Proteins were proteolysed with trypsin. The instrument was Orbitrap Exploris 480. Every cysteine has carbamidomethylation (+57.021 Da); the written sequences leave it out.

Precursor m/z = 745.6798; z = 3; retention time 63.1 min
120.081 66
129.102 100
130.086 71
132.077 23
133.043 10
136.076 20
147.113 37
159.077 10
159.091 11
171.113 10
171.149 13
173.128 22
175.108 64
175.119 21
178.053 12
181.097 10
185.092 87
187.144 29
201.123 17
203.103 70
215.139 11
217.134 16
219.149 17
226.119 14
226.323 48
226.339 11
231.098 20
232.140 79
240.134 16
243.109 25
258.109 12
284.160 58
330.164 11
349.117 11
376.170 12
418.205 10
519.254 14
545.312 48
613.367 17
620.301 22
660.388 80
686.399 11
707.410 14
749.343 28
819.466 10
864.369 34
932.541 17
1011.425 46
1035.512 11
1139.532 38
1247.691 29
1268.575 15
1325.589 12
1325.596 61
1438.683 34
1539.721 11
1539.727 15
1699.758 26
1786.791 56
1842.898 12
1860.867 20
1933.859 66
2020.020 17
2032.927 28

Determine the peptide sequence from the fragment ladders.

For the precursor at m/z 745.6798 in charge state 3+, the neutral mass is 2234.018 Da.

y ladder as read from the C-terminus, with water plus a proton (19.018) as the base:
y1 175.119: +156.101 = R
y2 232.140: +57.021 = G
y 418.205: +186.065 = possibly W, or A + D, or E + G (order not shown)
y 519.254: +101.049 = T
y 620.301: +101.047 = T
y 749.343: +129.042 = E
y 864.369: +115.026 = D
y 1139.532: +275.163 = possibly F + K (order not shown)
y 1268.575: +129.043 = E
y 1325.596: +57.021 = G
y 1438.683: +113.087 = L/I
y 1539.727: +101.044 = T
y 1699.758: +160.031 = C(+57.02)
y 1786.791: +87.033 = S
y 1933.859: +147.068 = F
y 2032.927: +99.068 = V
The gap from the last y ion to the whole peptide (MH+) is 202.10, which corresponds to a gap consistent with T + T

Combined: (202.10 Da)VFSCTLGE(275.163 Da)DETT(186.065 Da)GR. These steps give only the mass of each gap. Leu and Ile weigh the same, so both are written L.

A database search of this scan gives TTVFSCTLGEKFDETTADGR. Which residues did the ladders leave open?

TT accounts for the 202.10 gap (calc. 202.095).
KF accounts for the 275.163 gap (calc. 275.163).
AD accounts for the 186.065 gap (calc. 186.064).
Total: 2234.016 Da calculated, 2234.018 Da from the precursor.

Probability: 99%
Marked peaks:
120.081: F immonium
133.043: C(cam) immonium
171.113: int(LG)
173.128: int(TV-CO)
175.108: a2
175.119: y1
185.092: b2-H2O
187.144: int(TL-CO)
201.123: int(TV)
203.103: b2
215.139: int(TL)
231.098: int(ET)
232.140: y2
284.160: b3-H2O
349.117: int(SCT)
418.205: y4
519.254: y5
620.301: y6
749.343: y7
864.369: y8
1139.532: y10
1268.575: y11
1325.596: y12
1438.683: y13
1539.727: y14
1699.758: y15
1786.791: y16
1933.859: y17
2032.927: y18